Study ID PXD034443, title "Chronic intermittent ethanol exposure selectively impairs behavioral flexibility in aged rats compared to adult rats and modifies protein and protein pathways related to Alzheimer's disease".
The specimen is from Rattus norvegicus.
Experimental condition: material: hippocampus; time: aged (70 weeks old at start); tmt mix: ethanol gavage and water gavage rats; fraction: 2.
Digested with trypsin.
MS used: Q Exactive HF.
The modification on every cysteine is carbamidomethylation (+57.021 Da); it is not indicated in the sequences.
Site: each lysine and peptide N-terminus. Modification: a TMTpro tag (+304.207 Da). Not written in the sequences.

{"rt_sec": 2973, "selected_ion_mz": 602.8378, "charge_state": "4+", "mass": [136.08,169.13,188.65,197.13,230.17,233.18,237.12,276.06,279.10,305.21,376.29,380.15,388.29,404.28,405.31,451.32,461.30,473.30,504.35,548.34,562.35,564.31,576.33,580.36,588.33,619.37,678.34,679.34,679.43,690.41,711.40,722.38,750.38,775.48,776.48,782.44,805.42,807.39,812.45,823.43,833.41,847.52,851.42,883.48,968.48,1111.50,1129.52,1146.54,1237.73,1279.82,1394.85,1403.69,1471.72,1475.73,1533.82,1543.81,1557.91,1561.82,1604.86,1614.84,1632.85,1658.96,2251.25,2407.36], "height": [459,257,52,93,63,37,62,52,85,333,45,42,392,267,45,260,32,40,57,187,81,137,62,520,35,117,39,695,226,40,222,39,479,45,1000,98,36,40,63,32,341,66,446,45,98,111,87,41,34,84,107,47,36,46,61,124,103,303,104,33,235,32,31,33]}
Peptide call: VCDATYDKAPVEK
Estimated probability: 99%
Mods: only the fixed ones
Calculated monoisotopic mass: 2407.3239 Da
Intensity explained: 85%
Bonds covered: 12 of 12
Protein: Protein tyrosine phosphatase type IVA 2 (Ptp4a2, Q6P9X4)
Residues: 45-57
Measured neutral mass: 2407.322 Da
Stretches of unproven order: none
Interpreted peaks: 451.32 is y1 | 580.36 is y2 | 679.43 is y3 | 776.48 is y4 | 847.52 is y5 | 1279.82 is y6 | 1394.85 is y7 | 1557.91 is y8 | 1658.96 is y9 | 404.28 is b1 | 564.31 is b2 | 679.34 is b3 | 750.38 is b4 | 851.42 is b5 | 1129.52 is b7 | 1561.82 is b8 | 1632.85 is b9 | 562.35 is y2-H2O | 833.41 is b5-H2O | 1111.50 is b7-H2O | 1543.81 is b8-H2O | 1614.84 is b9-H2O | 376.29 is a1 | 722.38 is a4 | 823.43 is a5 | 1533.82 is a8 | 1604.86 is a9 | 169.13 is int PV-CO | 197.13 is int PV | 276.06 is int CD | 279.10 is int YD | 380.15 is int TYD | 504.35 is int KA | 548.34 is int DK | 619.37 is int DKA | 711.40 is int YDK | 782.44 is int YDKA | 812.45 is int TYDK | 136.08 is immonium Y | 305.21 is cleaved tag